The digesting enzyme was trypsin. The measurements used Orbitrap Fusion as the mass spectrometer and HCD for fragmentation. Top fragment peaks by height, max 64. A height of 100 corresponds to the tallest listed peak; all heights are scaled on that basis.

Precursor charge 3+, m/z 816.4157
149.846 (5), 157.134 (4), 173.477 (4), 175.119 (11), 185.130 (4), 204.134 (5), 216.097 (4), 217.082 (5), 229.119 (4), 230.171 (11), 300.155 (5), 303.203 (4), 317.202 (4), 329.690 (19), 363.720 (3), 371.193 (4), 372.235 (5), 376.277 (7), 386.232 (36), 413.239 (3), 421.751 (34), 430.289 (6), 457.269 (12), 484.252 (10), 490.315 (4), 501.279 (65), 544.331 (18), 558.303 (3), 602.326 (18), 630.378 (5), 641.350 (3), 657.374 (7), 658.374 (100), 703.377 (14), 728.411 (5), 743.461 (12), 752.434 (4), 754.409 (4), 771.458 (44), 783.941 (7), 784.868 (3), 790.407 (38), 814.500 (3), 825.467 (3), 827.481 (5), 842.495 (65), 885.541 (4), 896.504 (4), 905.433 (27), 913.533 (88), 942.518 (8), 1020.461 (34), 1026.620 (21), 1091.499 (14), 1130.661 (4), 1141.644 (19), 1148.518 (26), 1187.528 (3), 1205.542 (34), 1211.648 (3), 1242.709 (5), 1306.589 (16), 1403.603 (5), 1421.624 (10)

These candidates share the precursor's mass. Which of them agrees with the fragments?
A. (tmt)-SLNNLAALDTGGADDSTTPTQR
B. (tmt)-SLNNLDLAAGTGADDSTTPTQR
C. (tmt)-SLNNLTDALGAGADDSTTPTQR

(tmt)-SLNNLAALDTGGADDSTTPTQR, listed as A. Counting the matched b and y ions gives 21 for A, 16 for B and 14 for C.

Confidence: 99%
Ions assigned: 658.374 = b4; 913.533 = b7; 501.279 = y4; 842.495 = b6; 771.458 = b5; 790.407 = y7; 1205.542 = y12; 1020.461 = y9; 905.433 = y8; 1148.518 = y11; 1026.620 = b8; 1141.644 = b9; 544.331 = b3; 602.326 = y5; 1306.589 = y13; 703.377 = y6; 1091.499 = y10; 743.461 = a5; 175.119 = y1; 230.171 = intact tag; 1421.624 = y14; 484.252 = y4-NH3; 430.289 = b2; 217.082 = DT internal; 1403.603 = y14-H2O; 300.155 = ALD internal; 630.378 = a4; 157.134 = LA-CO internal; 229.119 = LD internal; 885.541 = a7; 185.130 = LA internal; 317.202 = b1; 371.193 = AALD internal; 896.504 = b7-NH3; 216.097 = TGG internal; 825.467 = b6-NH3; 814.500 = a6; 641.350 = b4-NH3; 1187.528 = y12-H2O